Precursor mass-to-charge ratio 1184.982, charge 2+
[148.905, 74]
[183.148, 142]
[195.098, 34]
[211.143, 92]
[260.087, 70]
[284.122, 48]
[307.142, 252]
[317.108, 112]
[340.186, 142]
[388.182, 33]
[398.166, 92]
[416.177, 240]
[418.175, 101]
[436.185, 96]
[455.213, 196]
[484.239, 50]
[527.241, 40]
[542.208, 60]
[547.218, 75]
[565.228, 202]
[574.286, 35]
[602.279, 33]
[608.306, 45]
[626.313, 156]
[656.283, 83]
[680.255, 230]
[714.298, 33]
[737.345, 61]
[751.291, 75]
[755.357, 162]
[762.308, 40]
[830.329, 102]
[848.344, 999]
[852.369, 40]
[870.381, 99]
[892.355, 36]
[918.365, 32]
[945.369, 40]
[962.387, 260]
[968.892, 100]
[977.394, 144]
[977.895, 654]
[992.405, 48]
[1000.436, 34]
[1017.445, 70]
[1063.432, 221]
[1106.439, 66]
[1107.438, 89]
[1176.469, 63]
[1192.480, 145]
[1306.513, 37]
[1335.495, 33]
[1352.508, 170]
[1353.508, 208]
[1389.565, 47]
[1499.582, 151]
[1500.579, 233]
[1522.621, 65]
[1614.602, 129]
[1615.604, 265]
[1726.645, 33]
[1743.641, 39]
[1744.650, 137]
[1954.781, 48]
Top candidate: VGSGDPLEDFC[Carbamidomethyl]ETNPADEEC[Carbamidomethyl]K (very high)
Modified residues: carbamidomethylation on C11 and carbamidomethylation on C20
Formula: C96H145N25O41S2
Bond coverage: 14 of 20
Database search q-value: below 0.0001
Order taken from the database: V1-D5, P6-L7, C20-K21
Ions assigned:
y7	848.34
y8	962.39
y2	307.14
b5	416.18
y12 isotope	1500.58
y5	680.26
y9	1063.43
y11 isotope	1353.51
y4	565.23
internal DPLE	455.21
y11	1352.51
b8	755.36
b7	626.31
y12	1499.58
y10	1192.48
y16++	977.39
internal PL-CO	183.15
internal PLE	340.19
y13	1614.60
internal GSGD	317.11
y7-H2O	830.33
y3-H2O	418.18
b9	870.38
y3	436.19
b5-H2O	398.17
internal PL	211.14
y6	751.29
y4-H2O	547.22
internal SGD	260.09
b10	1017.45
parent-NH3++	1176.47
b8-H2O	737.35
internal PADEE	542.21
internal PAD	284.12
b13-H2O	1389.57
b7-H2O	608.31
internal PLEDFC[Carbamidomethyl]	762.31
b9-H2O	852.37
y8-NH3	945.37
y14	1743.64
b12	1306.51
internal PLEDF	602.28
a5	388.18

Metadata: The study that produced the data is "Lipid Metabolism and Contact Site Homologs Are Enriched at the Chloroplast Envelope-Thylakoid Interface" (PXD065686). The sample under study is from Lathyrus oleraceus. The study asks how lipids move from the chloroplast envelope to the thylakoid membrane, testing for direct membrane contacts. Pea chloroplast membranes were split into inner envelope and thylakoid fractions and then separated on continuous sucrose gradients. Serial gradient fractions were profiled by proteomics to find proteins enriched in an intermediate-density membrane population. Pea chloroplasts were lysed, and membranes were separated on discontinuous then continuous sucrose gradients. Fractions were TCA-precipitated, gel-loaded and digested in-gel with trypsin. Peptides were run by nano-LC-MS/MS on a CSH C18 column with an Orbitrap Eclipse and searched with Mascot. The sample: material: chloroplast membrane fraction; extract: sucrose gradient membrane fraction, in-gel tryptic digest. Cleaved with trypsin. MS/MS acquired on Orbitrap Eclipse.